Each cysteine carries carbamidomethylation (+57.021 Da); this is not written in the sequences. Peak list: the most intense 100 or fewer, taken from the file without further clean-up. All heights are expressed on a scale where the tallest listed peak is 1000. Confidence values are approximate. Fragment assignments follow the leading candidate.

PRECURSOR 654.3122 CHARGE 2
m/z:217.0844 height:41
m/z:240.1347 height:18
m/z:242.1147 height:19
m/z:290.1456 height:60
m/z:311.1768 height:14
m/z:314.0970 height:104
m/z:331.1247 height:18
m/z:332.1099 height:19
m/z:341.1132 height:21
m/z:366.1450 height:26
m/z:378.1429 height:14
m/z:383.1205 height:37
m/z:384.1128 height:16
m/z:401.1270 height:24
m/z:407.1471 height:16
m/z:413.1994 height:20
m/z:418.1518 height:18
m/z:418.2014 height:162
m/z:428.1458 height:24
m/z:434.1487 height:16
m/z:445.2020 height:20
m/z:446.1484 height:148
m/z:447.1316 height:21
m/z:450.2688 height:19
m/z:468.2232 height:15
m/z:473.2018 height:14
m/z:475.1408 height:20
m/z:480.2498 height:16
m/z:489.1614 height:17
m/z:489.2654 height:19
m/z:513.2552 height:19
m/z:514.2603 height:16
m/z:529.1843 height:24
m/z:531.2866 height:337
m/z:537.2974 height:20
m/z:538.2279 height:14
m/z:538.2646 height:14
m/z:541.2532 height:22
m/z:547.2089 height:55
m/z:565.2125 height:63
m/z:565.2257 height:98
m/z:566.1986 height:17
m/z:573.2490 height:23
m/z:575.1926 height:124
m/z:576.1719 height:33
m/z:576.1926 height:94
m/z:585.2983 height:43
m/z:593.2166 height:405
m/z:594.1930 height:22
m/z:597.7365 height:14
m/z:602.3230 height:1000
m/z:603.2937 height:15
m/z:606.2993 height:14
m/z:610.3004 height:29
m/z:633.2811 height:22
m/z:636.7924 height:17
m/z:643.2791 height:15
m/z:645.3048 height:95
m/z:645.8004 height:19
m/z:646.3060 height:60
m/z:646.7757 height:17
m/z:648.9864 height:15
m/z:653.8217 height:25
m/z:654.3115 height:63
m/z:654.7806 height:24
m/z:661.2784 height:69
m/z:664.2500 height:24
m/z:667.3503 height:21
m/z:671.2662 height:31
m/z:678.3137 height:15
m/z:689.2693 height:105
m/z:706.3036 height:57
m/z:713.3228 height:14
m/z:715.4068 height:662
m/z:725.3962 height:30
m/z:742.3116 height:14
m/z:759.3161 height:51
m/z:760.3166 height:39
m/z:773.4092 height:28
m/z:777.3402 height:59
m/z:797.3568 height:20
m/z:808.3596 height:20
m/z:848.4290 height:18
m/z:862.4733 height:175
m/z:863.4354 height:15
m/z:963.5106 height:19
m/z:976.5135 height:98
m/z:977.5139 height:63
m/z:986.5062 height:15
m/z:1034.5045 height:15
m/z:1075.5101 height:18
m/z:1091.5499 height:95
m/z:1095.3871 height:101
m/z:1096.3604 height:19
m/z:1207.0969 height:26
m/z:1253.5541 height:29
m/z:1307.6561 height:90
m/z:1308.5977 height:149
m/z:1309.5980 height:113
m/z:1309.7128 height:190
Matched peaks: 217.0844 is b2; 290.1456 is y2; 314.0970 is b3-H2O; 331.1247 is int TDN; 332.1099 is b3; 418.1518 is a4; 418.2014 is y3; 428.1458 is b4-H2O; 446.1484 is b4; 480.2498 is y8-NH3 2+; 531.2866 is y4; 565.2257 is a5; 585.2983 is y5-NH3; 593.2166 is b5; 602.3230 is y5; 645.3048 is prec-H2O 2+; 645.8004 is prec-H2O 2+ 13C; 654.3115 is prec 2+; 689.2693 is b6-NH3; 706.3036 is b6; 715.4068 is y6; 759.3161 is b7-H2O; 760.3166 is b7-H2O 13C; 777.3402 is b7; 862.4733 is y7; 976.5135 is y8; 977.5139 is y8 13C; 1091.5499 is y9
Peptide matches:
#1 DTDNFIALQDR | 0.99
PTMs: none
Precursor error: -4.2 ppm
Backbone bonds with an ion: 8 of 10
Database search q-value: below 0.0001
Measured neutral mass: 1306.610 Da
Order taken from the database: D1-T2, D10-R11

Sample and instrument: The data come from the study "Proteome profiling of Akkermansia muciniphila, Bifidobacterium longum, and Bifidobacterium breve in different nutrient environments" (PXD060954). Sample species: Akkermansia muciniphila ATCC BAA-835. The sample: strain: ATCC BAA-835; treatment: monoculture; medium: BHI base medium; material: cell pellet; time: 24 h. The digesting enzyme was trypsin. What were the spectra measured on? timsTOF Pro.